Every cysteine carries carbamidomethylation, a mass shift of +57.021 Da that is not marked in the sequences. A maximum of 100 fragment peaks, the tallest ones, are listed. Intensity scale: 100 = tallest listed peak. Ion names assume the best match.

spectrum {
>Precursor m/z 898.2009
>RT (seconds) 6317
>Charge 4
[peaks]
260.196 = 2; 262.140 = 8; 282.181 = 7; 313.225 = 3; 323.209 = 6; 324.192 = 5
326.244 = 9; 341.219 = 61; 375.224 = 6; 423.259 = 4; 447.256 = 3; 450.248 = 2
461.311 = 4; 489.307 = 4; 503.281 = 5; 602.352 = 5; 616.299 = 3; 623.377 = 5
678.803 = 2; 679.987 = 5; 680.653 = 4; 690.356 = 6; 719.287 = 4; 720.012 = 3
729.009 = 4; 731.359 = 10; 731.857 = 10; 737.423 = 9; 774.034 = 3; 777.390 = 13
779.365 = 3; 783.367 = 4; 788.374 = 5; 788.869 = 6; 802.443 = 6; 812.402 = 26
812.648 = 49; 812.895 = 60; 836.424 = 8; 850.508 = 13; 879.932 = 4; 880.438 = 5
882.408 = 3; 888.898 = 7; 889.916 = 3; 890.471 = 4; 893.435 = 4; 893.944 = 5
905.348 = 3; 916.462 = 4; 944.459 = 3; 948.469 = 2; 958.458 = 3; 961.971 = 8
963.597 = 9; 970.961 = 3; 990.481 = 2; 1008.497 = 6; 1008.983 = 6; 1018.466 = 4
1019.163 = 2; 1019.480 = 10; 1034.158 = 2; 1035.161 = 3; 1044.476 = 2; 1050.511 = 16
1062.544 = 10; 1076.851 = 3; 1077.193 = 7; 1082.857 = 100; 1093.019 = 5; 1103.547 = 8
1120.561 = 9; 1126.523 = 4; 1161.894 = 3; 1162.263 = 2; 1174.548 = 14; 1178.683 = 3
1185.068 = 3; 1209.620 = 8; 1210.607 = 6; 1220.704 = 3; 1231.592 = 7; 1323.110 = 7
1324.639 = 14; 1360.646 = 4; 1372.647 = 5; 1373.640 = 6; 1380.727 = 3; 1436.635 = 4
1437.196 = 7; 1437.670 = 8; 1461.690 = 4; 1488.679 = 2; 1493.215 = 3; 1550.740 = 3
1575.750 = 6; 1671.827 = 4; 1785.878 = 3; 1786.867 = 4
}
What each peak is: 262.140 -> y2+ +DK, 375.224 -> y3+ +L, 503.281 -> y4+ +Q, 602.352 -> y5+ +V, 802.443 -> y7+ +AE, 450.248 -> y8++ +P, 1062.544 -> y9+ +Y, 1209.620 -> y10+ +F, 1324.639 -> y11+ +D, 1461.690 -> y12+ +H, 731.359 -> y12++, 1671.827 -> y14+ +PI, 836.424 -> y14++, 879.932 -> y15++ +S, 1019.163 -> y25+++, 341.219 -> b3+ +NLI, 916.462 -> b15++, 1008.497 -> b17++ +SP, 323.209 -> b3-H2O+, 324.192 -> b3-NH3+, 313.225 -> a3+, 893.944 -> precursor-NH3++++, 731.857 -> y12++ M+1, 880.438 -> y15++ M+1
Putative peptide: NLIPPTFRPLM(ox)YDEQSPIHDFYPAEVQLDK
Confidence: 99%
Alternative assignments: nothing close
Elemental formula: C165H245N39O49S | Precursor error: +4.1 ppm | From protein: 5'-3' exoribonuclease 1 (KEM1, A6ZU13) | Protein positions: 602-631 | Neutral mass: 3588.774 Da

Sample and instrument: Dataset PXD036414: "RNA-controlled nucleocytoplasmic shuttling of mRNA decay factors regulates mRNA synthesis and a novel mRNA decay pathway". Derived from Saccharomyces cerevisiae. Recorded for this sample: treatment: anti-FLAG pull-down (bait Xrn1-FLAG); extract: SDS-PAGE in-gel tryptic digest. Protein digestion was performed with trypsin. Acquisition details: instrument Q Exactive, fragmentation HCD.